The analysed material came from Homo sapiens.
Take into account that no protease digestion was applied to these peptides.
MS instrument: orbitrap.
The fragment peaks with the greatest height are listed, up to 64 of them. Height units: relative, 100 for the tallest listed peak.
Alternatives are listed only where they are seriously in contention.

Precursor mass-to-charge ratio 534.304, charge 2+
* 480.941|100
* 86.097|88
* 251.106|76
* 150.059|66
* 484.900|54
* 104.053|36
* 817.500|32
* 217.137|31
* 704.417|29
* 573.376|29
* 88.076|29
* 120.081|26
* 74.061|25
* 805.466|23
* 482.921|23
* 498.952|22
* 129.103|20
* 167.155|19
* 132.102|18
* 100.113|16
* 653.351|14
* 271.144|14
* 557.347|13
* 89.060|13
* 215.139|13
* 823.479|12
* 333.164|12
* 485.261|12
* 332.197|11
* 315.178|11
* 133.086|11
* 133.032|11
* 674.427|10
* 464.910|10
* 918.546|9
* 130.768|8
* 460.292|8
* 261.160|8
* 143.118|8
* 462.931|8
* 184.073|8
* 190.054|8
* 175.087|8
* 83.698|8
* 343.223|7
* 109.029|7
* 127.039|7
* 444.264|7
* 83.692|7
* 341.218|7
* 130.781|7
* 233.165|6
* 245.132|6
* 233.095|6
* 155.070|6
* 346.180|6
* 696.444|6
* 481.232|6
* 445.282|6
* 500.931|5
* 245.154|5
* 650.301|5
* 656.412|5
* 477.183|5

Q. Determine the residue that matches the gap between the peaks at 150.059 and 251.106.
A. The step is 101.047; threonine (T) has residue mass 101.048 and matches it.

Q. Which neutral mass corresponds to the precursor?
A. By the relation M = (m/z − 1.00728) × 2, M is 1066.593 Da.

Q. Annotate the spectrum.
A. 74.061 Imm-T; 86.097 Imm-L/I; 104.053 Imm-M; 120.081 Imm-F; 150.059 y1; 215.139 internal LT; 217.137 a2; 233.095 y2-H2O; 233.165 internal LF-CO; 245.132 b2; 251.106 y2; 261.160 internal LF; 332.197 internal ALF; 346.180 y3-H2O; 444.264 b4; 445.282 internal ALFL; 460.292 internal KALF; 557.347 b5; 704.417 b6; 805.466 y7-H2O; 817.500 b7; 823.479 y7; 918.546 b8

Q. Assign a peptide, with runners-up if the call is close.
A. MLKALFLTM
Probability: 99%

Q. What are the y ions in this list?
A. y1, y2 and y7.

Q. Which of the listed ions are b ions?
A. b2, b4, b5, b6, b7 and b8.

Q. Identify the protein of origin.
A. EGF-containing fibulin-like extracellular matrix protein 1 (EFEMP1, Q12805), residues 1 to 9.

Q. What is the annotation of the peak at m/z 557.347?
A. m/z 557.347 represents b5, namely the first 5 residues (MLKAL), charge 1+.